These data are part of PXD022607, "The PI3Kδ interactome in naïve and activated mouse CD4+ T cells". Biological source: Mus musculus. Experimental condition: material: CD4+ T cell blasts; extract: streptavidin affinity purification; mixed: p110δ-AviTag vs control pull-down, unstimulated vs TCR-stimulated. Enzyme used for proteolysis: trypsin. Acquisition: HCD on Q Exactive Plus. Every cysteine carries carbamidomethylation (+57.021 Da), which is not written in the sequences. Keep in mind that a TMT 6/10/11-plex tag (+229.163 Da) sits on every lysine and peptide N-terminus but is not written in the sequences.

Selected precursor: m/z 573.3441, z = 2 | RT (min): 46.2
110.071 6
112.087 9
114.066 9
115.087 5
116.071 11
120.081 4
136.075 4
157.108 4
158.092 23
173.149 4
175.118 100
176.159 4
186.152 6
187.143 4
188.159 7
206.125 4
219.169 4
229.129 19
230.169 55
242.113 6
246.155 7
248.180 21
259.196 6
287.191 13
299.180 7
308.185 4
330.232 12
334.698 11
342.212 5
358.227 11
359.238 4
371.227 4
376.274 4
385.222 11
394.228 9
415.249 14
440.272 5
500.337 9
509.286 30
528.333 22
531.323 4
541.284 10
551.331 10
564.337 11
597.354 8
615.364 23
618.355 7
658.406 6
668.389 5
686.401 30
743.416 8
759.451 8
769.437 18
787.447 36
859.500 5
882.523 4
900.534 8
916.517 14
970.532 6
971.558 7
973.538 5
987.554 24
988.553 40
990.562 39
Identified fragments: y1 at 175.118; tag ion at 230.169; b7 at 787.447; b6 at 686.401; b5 at 615.364; y1-17 at 158.092; b4 at 528.333; y2-17 at 229.129; b7-18 at 769.437; b3 at 415.249; b1 at 287.191; a2 at 330.232; b2 at 358.227; precursor-18^2 at 564.337; a4 at 500.337; immonium R-17 at 112.087; b5-18 at 597.354; b8 at 900.534; a7 at 759.451; y2 at 246.155; y6 at 618.355; a1 at 259.196; a6 at 658.406; y9 at 859.500; b6-18 at 668.389; y3-17 at 342.212; y5 at 531.323; y1-18 at 157.108; b8-18 at 882.523; y3 at 359.238
Best match: GAGLSATIAR
Probability correct: 0.99
Monoisotopic mass: 1144.6767 Da
Backbone bonds with an ion: 9 of 9
Source protein: Nuclear receptor corepressor 1 (Ncor1, Q60974)
Location: 366-375
Organism: Mus musculus
Precursor neutral mass: 1144.674 Da
Residues the ladder does not order: none